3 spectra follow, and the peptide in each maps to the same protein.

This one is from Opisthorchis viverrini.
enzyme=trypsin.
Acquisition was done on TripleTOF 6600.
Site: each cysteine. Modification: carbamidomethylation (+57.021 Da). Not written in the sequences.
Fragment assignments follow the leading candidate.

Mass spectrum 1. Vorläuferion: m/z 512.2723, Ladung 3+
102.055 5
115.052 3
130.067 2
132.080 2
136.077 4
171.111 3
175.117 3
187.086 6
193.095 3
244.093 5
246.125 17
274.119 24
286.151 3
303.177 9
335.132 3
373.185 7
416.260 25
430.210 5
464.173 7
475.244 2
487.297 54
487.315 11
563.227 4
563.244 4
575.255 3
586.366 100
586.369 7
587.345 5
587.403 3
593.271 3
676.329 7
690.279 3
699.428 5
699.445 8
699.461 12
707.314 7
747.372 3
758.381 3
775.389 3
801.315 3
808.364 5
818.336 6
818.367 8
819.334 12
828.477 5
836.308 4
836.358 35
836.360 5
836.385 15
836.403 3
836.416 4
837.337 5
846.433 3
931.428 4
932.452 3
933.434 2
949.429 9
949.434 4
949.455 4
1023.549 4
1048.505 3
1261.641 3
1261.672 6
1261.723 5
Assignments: [(175.117, "y_1 +R"), (303.177, "y_2 +Q"), (416.260, "y_3 +I"), (487.297, "y_4 +A"), (586.366, "y_5 +V"), (699.445, "y_6 +I"), (1261.672, "y_11"), (274.119, "b_2 +SW"), (373.185, "b_3 +V"), (430.210, "b_4 +G"), (593.271, "b_5 +Y"), (707.314, "b_6 +N"), (836.358, "b_7 +E"), (949.434, "b_8 +I"), (1048.505, "b_9 +V"), (286.151, "y_2-NH3"), (575.255, "b_5-H2O"), (690.279, "b_6-NH3"), (818.336, "b_7-H2O"), (819.334, "b_7-NH3"), (931.428, "b_8-H2O"), (246.125, "a_2"), (808.364, "a_7"), (171.111, "int(VA)"), (244.093, "int(NE)"), (335.132, "int(GYN)"), (464.173, "int(GYNE)"), (102.055, "Imm-E"), (136.077, "Imm-Y")]
Interpretation: SWVGYNEIVAIQR
Chance of being right: 99%

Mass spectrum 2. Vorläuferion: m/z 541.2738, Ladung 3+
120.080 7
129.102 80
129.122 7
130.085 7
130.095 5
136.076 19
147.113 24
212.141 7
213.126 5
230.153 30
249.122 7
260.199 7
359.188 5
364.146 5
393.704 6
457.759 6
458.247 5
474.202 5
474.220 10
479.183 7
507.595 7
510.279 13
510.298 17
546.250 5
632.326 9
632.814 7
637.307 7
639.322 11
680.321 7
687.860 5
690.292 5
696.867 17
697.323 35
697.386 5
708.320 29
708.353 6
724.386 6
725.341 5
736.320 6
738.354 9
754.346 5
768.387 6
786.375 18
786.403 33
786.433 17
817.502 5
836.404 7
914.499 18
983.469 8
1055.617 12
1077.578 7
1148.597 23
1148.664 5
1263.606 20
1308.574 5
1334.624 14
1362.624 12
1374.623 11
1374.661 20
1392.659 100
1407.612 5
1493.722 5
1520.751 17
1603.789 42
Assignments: [(147.113, "y_1 +K"), (260.199, "y_2 +I"), (510.298, "y_4 +SY"), (786.403, "y_6 +FE"), (393.704, "y_6 2+"), (914.499, "y_7 +K"), (457.759, "y_7 2+"), (1077.578, "y_8 +Y"), (1148.597, "y_9 +A"), (1263.606, "y_10 +D"), (632.326, "y_10 2+"), (1392.659, "y_11 +E"), (1520.751, "y_12 +K"), (507.595, "y_12 3+"), (230.153, "b_2 +TK"), (359.188, "b_3 +E"), (474.220, "b_4 +D"), (708.320, "b_6 +AY"), (836.404, "b_7 +K"), (983.469, "b_8 +F"), (1362.624, "b_11 +ESY"), (738.354, "b_12 2+ +I"), (129.102, "y_1-H2O"), (130.085, "y_1-NH3"), (768.387, "y_6-H2O"), (1374.661, "y_11-H2O"), (212.141, "b_2-H2O"), (213.126, "b_2-NH3"), (680.321, "a_6"), (1334.624, "a_11"), (120.080, "Imm-F"), (136.076, "Imm-Y")]
Interpretation: TKEDAYKFESYIK
Chance of being right: 99%

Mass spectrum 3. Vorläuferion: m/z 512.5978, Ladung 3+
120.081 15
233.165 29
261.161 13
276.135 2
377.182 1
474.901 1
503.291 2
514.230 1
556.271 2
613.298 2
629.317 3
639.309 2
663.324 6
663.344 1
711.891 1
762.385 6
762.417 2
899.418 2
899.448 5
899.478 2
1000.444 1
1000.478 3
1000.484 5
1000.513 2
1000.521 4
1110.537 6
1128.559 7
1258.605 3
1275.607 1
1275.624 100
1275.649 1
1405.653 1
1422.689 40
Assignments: [(503.291, "y_4"), (663.324, "y_5 +C"), (762.385, "y_6 +V"), (899.448, "y_7 +H"), (1000.513, "y_8 +T"), (1128.559, "y_9 +Q"), (1275.624, "y_10 +F"), (1422.689, "y_11 +F"), (474.901, "y_11 3+"), (261.161, "b_2 +LF"), (1110.537, "y_9-H2O"), (556.271, "y_9-NH3 2+"), (1258.605, "y_10-NH3"), (629.317, "y_10-H2O 2+"), (1405.653, "y_11-NH3"), (233.165, "a_2"), (276.135, "int(FQ)"), (377.182, "int(FQT)"), (120.081, "Imm-F")]
Interpretation: LFFQTHVCTINR
Chance of being right: 99%

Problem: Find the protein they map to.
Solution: Trematode PH-like domain-containing protein (T265_08367, A0A074Z9A9).

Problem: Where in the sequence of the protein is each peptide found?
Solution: LFFQTHVCTINR (32-43), SWVGYNEIVAIQR (96-108), TKEDAYKFESYIK (136-148).

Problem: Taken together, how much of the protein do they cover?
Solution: They cover 12% of the protein, 38 of its 322 residues.